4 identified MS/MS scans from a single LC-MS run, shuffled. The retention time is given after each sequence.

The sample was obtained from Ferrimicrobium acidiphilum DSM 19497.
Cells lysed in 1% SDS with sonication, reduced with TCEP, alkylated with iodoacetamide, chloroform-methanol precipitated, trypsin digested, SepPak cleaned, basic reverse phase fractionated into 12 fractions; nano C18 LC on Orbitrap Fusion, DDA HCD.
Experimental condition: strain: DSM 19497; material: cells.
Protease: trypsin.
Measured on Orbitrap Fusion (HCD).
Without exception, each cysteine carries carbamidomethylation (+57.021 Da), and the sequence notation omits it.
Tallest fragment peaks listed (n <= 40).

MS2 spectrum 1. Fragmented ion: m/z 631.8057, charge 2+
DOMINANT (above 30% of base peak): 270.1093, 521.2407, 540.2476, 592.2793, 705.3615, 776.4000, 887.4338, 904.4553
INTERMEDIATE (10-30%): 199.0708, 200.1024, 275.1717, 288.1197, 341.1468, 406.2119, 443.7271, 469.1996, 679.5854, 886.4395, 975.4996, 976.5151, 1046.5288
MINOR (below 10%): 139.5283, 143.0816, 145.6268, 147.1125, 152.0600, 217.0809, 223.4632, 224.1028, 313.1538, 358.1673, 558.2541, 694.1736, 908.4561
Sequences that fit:
1. ESAAQALAN[Deamidated]MQK | 98%
Peaks accounted for: 143.0816 [int AA]; 147.1125 [y1]; 199.0708 [b2-H2O]; 200.1024 [int AQ]; 217.0809 [b2]; 270.1093 [b3-H2O]; 275.1717 [y2]; 288.1197 [b3]; 341.1468 [b4-H2O]; 406.2119 [y3]; 469.1996 [b5-H2O]; 521.2407 [y4]; 540.2476 [b6-H2O]; 558.2541 [b6]; 592.2793 [y5]; 705.3615 [y6]; 776.4000 [y7]; 887.4338 [y8-NH3]; 904.4553 [y8]; 975.4996 [y9]; 1046.5288 [y10]
Retention time: 26.3 min

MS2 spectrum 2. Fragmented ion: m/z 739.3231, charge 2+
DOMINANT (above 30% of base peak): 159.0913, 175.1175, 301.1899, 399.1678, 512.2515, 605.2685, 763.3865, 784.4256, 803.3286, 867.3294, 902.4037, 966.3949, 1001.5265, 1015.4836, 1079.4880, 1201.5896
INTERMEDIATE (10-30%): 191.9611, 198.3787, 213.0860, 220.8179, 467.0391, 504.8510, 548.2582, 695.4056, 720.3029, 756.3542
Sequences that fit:
1. DPWLVM[Oxidation]N[Deamidated]GNSGDR | 99%
Peaks accounted for: 159.0913 [W immonium]; 175.1175 [y1]; 213.0860 [b2]; 399.1678 [b3]; 512.2515 [b4]; 605.2685 [y6]; 720.3029 [y7]; 803.3286 [y8-CH4SO]; 867.3294 [y8]; 902.4037 [y9-CH4SO]; 966.3949 [y9]; 1015.4836 [y10-CH4SO]; 1079.4880 [y10]
Retention time: 31.0 min

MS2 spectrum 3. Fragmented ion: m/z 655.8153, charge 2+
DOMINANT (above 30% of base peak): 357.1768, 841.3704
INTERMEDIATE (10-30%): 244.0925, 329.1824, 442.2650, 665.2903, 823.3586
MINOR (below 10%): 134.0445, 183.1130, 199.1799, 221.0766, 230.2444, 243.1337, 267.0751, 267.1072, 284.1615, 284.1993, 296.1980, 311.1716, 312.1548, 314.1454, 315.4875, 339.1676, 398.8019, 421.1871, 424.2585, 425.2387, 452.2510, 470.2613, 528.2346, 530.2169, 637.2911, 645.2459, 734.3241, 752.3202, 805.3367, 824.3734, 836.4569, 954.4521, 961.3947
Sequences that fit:
1. GGELIPVDSEHSA | 99%
Peaks accounted for: 243.1337 [int EL]; 244.0925 [b3]; 267.1072 [int EH]; 312.1548 [int PVD]; 314.1454 [y3]; 329.1824 [a4]; 339.1676 [b4-H2O]; 357.1768 [b4]; 421.1871 [y8^2]; 425.2387 [int IPVD]; 442.2650 [a5]; 452.2510 [b5-H2O]; 470.2613 [b5]; 530.2169 [y5]; 645.2459 [y6]; 665.2903 [int PVDSEH]; 823.3586 [y8-H2O]; 841.3704 [y8]; 954.4521 [y9]
Retention time: 28.8 min

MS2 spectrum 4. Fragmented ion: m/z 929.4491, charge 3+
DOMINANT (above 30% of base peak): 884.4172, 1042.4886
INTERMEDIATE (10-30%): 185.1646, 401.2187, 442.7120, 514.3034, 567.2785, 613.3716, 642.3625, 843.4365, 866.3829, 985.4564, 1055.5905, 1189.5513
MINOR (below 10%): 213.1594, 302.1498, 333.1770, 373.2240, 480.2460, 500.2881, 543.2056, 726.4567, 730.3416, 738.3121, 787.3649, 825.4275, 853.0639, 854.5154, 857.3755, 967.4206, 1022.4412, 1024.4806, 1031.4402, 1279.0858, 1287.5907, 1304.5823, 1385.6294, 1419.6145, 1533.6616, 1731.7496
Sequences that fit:
1. VIPGFVIQGGSPTNN[Deamidated]DFGTPGYSFADK | 85%
2. VIPGFVIQGGSPTN[Deamidated]NDFGTPGYSFADK | 15%
Peaks accounted for (first sequence): 185.1646 [a2]; 213.1594 [b2]; 302.1498 [int PGF]; 333.1770 [y3]; 401.2187 [int PGFV]; 442.7120 [y8^2]; 480.2460 [y4]; 514.3034 [b5]; 543.2056 [int PTNN[Deamidated]D]; 567.2785 [y5]; 613.3716 [b6]; 642.3625 [int PGFVIQ]; 726.4567 [b7]; 730.3416 [y6]; 787.3649 [y7]; 854.5154 [b8]; 857.3755 [y16-H2O^2]; 866.3829 [y16^2]; 884.4172 [y8]; 985.4564 [y9]; 1022.4412 [y20-NH3^2]; 1024.4806 [y10-H2O]; 1042.4886 [y10]; 1055.5905 [b11]; 1189.5513 [y11]; 1279.0858 [y25-NH3^2]; 1287.5907 [y25^2]; 1304.5823 [y12]; 1419.6145 [y13]; 1533.6616 [y14]; 1731.7496 [y16]
Retention time: 44.1 min